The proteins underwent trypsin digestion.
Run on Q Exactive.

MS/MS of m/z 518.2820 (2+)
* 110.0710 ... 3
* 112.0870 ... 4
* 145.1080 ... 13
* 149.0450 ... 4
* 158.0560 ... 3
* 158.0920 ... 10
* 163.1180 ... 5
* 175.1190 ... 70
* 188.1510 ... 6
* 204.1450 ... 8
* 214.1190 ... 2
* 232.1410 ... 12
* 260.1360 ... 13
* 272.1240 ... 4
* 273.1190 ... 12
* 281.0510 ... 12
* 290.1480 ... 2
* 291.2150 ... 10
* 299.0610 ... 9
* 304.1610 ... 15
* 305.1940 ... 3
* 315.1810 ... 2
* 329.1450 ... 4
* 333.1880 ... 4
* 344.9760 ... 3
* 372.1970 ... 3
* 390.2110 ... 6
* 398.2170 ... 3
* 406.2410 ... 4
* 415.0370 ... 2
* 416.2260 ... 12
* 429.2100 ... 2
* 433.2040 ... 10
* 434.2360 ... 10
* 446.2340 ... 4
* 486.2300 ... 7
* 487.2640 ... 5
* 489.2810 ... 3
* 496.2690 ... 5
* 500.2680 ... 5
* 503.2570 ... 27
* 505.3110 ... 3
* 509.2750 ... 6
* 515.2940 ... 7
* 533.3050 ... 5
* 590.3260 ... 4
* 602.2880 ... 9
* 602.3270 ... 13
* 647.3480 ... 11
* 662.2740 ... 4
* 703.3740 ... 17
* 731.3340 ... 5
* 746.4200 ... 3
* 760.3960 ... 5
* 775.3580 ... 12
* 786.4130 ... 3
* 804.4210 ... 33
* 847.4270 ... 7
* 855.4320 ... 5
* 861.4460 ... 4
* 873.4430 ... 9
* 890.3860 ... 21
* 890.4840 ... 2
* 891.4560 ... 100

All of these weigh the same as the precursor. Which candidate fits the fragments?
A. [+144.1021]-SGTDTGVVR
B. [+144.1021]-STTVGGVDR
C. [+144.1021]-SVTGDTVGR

B, [+144.1021]-STTVGGVDR.

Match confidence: 0.99
Fragment matches: 112.0870 (immonium R-17); 145.1080 (whole tag); 158.0920 (y1-17); 175.1190 (y1); 204.1450 (a1); 214.1190 (internal VGG); 232.1410 (b1); 272.1240 (internal GVD); 273.1190 (y2-17); 290.1480 (y2); 305.1940 (a2); 315.1810 (b2-18); 329.1450 (internal GGVD); 333.1880 (b2); 406.2410 (a3); 416.2260 (b3-18); 429.2100 (y4-17); 434.2360 (b3); 446.2340 (y4); 486.2300 (y5-17); 503.2570 (y5); 505.3110 (a4); 509.2750 (parent-18^2); 515.2940 (b4-18); 533.3050 (b4); 590.3260 (b5); 602.3270 (y6); 647.3480 (b6); 703.3740 (y7); 746.4200 (b7); 786.4130 (y8-18); 804.4210 (y8); 861.4460 (b8)